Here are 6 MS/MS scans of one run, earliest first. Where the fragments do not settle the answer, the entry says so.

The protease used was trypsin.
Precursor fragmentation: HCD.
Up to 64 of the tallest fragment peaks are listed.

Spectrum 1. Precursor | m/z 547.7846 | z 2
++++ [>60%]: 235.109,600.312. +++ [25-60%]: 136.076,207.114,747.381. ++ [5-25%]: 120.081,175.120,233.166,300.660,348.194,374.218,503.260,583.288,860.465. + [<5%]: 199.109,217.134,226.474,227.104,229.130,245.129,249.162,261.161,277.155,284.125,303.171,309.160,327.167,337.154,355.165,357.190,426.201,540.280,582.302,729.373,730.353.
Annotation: y1 +R = 175.12, y4 +GAA = 374.22, y5 +E = 503.26, y6 +P = 600.31, y6^2 = 300.66, y7 +F = 747.38, y8 +L = 860.47, b2 +AY = 235.11, b3 +L = 348.19, y2-NH3 = 229.13, y4-NH3 = 357.19, y6-H2O = 582.30, y6-NH3 = 583.29, y7-H2O = 729.37, y7-NH3 = 730.35, a2 = 207.11, PE-CO internal = 199.11, FP-CO internal = 217.13, PE internal = 227.10, LF-CO internal = 233.17, FP internal = 245.13, YL-CO internal = 249.16, LF internal = 261.16, YL internal = 277.16, PEG internal = 284.13, PEGA internal = 355.17, PEGAA internal = 426.20, imm F = 120.08, imm Y = 136.08
Sequence: AYLFPEGAAR
Match probability: 99%
Runners-up: none close
Mods: none
Monoisotopic mass: 1093.5556 Da
Precursor mass error: -0.9 ppm
Share of listed intensity explained: 98%
Backbone bonds with an ion: 6 of 9
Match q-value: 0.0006
Neutral mass: 1093.555 Da
Order not shown by the fragments: A1-Y2, G7-A9

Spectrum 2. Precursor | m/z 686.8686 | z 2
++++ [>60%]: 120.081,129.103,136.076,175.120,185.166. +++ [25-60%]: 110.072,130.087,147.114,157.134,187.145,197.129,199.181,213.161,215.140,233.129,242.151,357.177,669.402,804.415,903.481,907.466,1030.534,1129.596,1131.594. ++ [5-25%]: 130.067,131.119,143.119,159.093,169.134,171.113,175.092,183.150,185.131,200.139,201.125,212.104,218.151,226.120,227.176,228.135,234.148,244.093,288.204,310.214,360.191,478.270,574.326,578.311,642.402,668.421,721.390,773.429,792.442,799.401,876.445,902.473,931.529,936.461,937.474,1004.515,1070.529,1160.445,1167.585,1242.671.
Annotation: y1 +K = 147.11, y5 = 574.33, y7 +TE = 804.42, y8 +V = 903.48, y10 +DL = 1131.59, b2 +IQ = 242.15, b3 +D = 357.18, y1-H2O = 129.10, y1-NH3 = 130.09
Sequence: IQDLVTEADQLK
Match probability: 90%
Runners-up: none close
Mods: none
Monoisotopic mass: 1371.7246 Da
Precursor mass error: -1.4 ppm
Share of listed intensity explained: 20%
Backbone bonds with an ion: 6 of 11
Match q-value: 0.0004
Neutral mass: 1371.723 Da
Order not shown by the fragments: I1-Q2, T6-E7, A8-L11

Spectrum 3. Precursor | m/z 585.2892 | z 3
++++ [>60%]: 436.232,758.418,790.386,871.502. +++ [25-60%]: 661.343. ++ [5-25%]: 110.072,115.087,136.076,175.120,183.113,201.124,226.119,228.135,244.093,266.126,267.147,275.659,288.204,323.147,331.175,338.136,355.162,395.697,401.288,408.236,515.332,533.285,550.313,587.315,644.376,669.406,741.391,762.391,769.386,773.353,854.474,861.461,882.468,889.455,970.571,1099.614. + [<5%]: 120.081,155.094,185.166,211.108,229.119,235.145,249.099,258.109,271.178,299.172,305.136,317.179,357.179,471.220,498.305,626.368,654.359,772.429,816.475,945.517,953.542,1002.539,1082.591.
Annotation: y1 +R = 175.12, y5 = 587.32, y7 +GK = 772.43, b14^2 = 790.39, a2 = 235.15, imm F = 120.08, imm Y = 136.08
Sequence: VYDVDFGWGKPESVR
Match probability: 60%
Runners-up: other (prob. 40%)
Neutral mass: 1752.846 Da

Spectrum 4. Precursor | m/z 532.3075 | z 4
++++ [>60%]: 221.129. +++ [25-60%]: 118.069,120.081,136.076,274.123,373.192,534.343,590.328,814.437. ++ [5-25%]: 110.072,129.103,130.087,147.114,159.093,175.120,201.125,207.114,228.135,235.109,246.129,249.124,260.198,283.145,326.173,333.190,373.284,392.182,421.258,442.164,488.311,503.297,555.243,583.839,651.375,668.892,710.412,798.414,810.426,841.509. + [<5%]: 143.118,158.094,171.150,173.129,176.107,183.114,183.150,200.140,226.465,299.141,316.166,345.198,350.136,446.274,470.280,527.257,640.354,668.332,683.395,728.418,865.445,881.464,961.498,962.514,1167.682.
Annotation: y1 +R = 175.12, y3 +SA = 333.19, y4 +I = 446.27, y5 +G = 503.30, y6 +S = 590.33, y7^2 +V = 345.20, b3 +AGV = 228.14, b7 = 728.42, b8 +L = 841.51, b8^2 = 421.26, b11^2 +PID = 583.84, b13^2 +IG = 668.89, b20^3 = 651.38, y1-NH3 = 158.09, y3-NH3 = 316.17, b7-H2O = 710.41, a3 = 200.14, PID internal = 326.17, imm H = 110.07
Sequence: AGVLLHHLPIDIGTVSGISAR
Match probability: 99%
Runners-up: none close
Mods: none
Monoisotopic mass: 2125.2008 Da
Precursor mass error: +0.1 ppm
Share of listed intensity explained: 25%
Backbone bonds with an ion: 11 of 20
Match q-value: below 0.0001
Neutral mass: 2125.201 Da
Order not shown by the fragments: A1-V3, L4-H7, P9-D11, I12-G13, S19-A20

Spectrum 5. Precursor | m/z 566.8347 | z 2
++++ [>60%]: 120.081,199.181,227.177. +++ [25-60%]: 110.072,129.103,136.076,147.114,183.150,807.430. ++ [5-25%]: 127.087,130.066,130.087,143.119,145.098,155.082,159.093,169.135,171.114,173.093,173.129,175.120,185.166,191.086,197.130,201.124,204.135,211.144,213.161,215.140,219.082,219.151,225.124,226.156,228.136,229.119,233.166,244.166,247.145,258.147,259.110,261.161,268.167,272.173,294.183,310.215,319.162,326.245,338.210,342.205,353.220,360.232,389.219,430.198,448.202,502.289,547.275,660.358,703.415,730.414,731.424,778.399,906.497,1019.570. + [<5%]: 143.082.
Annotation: y1 +K = 147.11, y2 +G = 204.14, y3 +D = 319.16, y4 +E = 448.20, y5 +V = 547.28, y6 +I = 660.36, y7 +F = 807.43, y8 +V = 906.50, b2 +IL = 227.18, b3 +V = 326.25, y1-H2O = 129.10, y1-NH3 = 130.09, y4-H2O = 430.20, a2 = 199.18, LV-CO internal = 185.17, VE-CO internal = 201.12, LV internal = 213.16, VF-CO internal = 219.15, VE internal = 229.12, FI-CO internal = 233.17, VF internal = 247.15, FI internal = 261.16, IVE internal = 342.21, LVF internal = 360.23, imm F = 120.08
Sequence: ILVFIVEDGK
Match probability: 99%
Runners-up: none close
Mods: none
Monoisotopic mass: 1131.6540 Da
Precursor mass error: +0.8 ppm
Share of listed intensity explained: 62%
Backbone bonds with an ion: 8 of 9
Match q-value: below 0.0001
Neutral mass: 1131.655 Da
Order not shown by the fragments: none

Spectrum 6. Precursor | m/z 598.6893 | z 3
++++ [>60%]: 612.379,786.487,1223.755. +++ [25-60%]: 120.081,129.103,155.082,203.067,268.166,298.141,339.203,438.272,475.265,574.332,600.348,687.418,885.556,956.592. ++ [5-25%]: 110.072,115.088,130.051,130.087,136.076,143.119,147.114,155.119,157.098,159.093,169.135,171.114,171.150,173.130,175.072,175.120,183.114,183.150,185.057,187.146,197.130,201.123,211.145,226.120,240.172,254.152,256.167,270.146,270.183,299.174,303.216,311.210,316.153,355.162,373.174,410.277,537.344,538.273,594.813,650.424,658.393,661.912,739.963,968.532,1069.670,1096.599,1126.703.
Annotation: y1 +K = 147.11, y2 +R = 303.22, y4 +GD = 475.27, y5 +V = 574.33, y6 +L = 687.42, y7 +V = 786.49, y8 +V = 885.56, y9 +A = 956.59, y10 +L = 1069.67, y11 +G = 1126.70, y12 +P = 1223.76, y12^2 = 612.38, y13^2 +V = 661.91, y15^2 +GV = 739.96, b2 +DS = 203.07, b3 +I = 316.15, b4 +G = 373.17, y1-H2O = 129.10, y1-NH3 = 130.09, b2-H2O = 185.06, b3-H2O = 298.14, b4-H2O = 355.16, a2 = 175.07, IG-CO internal = 143.12, PG internal = 155.08, GV internal = 157.10, VP-CO internal = 169.14, IG internal = 171.11, SI-CO internal = 173.13, SI-H2O internal = 183.11, VP internal = 197.13, SI internal = 201.12, VPG internal = 254.15, GVV internal = 256.17, PGL internal = 268.17, IGV internal = 270.18, PGLA internal = 339.20, PGLAV internal = 438.27, PGLAVV internal = 537.34
Sequence: DSIGVVPGLAVVLVGDRK
Match probability: 99%
Runners-up: none close
Mods: none
Monoisotopic mass: 1793.0411 Da
Precursor mass error: +2.8 ppm
Share of listed intensity explained: 76%
Backbone bonds with an ion: 15 of 17
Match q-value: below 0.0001
Neutral mass: 1793.046 Da
Order not shown by the fragments: D1-S2, G15-D16